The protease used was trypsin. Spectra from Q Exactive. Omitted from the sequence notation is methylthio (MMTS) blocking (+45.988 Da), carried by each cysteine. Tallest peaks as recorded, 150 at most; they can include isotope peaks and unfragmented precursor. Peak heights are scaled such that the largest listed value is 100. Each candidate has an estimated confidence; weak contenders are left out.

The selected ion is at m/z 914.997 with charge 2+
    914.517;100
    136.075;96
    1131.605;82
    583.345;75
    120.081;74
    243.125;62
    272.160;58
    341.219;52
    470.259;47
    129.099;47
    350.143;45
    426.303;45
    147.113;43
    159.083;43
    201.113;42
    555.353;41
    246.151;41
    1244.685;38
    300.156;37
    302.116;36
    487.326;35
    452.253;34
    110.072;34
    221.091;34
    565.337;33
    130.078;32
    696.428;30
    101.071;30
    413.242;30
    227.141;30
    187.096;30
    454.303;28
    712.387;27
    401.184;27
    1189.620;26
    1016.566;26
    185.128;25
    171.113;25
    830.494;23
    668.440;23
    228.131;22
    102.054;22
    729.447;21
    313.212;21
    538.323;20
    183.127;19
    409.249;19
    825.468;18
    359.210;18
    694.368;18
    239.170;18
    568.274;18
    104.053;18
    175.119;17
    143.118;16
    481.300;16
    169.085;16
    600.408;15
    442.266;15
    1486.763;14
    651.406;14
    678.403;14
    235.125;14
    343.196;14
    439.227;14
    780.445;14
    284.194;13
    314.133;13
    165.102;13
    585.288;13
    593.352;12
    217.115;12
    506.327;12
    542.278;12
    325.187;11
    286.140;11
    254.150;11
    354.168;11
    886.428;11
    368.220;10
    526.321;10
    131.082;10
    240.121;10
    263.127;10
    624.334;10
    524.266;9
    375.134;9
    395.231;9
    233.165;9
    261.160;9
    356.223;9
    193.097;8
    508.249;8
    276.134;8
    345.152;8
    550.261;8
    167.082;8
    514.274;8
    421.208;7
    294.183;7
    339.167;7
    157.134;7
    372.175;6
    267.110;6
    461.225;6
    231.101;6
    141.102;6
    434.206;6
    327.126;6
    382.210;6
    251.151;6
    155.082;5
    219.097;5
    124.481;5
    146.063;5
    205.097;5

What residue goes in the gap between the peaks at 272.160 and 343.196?
Gap 71.036: alanine (A), residue mass 71.037.

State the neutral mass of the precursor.
Using (m/z − 1.00728) × 2, the mass is 1827.979 Da.

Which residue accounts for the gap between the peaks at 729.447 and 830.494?
The residue matching the gap of 101.047 is threonine (T), residue mass 101.048.

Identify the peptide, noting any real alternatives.
* SALANQIDWTEIGAIVK (99%)

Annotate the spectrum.
y_1 147.113; y_5 487.326; y_6 600.408; y_7 729.447; y_8 830.494; y_9 1016.566; y_10 1131.605; y_11 1244.685; y_13 1486.763; b_3 272.160; b_4 343.196; b_6 585.288; b_3-H2O 254.150; b_4-H2O 325.187; b_5-H2O 439.227; b_6-NH3 568.274; immonium Q 101.071; immonium E 102.054